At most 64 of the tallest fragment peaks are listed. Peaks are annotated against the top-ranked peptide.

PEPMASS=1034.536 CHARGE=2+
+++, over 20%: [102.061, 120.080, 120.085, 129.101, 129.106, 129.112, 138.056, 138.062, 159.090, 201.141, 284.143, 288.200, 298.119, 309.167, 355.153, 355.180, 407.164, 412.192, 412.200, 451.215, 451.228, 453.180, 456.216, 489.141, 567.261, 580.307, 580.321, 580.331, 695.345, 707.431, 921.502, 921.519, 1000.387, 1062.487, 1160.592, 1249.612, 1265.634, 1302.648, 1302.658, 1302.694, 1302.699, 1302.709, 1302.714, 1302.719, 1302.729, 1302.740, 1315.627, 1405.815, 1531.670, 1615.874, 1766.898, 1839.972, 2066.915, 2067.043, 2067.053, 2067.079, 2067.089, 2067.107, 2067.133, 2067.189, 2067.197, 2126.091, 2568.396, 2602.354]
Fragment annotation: 288.200 -> y2 +IR, 580.307 -> y4 +YE, 695.345 -> y5 +D, 921.502 -> y7 +IL, 1302.709 -> y11, 284.143 -> b2 +WP, 412.200 -> b3 +Q, 1766.898 -> y15-18, 129.112 -> imm(R), 159.090 -> imm(W)
Match: WPQPEQPNGIILDYEIR (prob. 0.90)
PTMs: none
Elemental formula: C95H142N24O28
Explained intensity: 17%
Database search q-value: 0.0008
Neutral mass: 2067.057 Da
Stretches of unproven order: W1-P2, P4-Q6, P7-I10, Y14-E15, I16-R17

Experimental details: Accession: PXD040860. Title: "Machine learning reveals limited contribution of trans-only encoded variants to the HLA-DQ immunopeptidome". The specimen is from Homo sapiens. Protease treatment was omitted before the peptides were measured. Mass spectrometer used: TripleTOF 5600.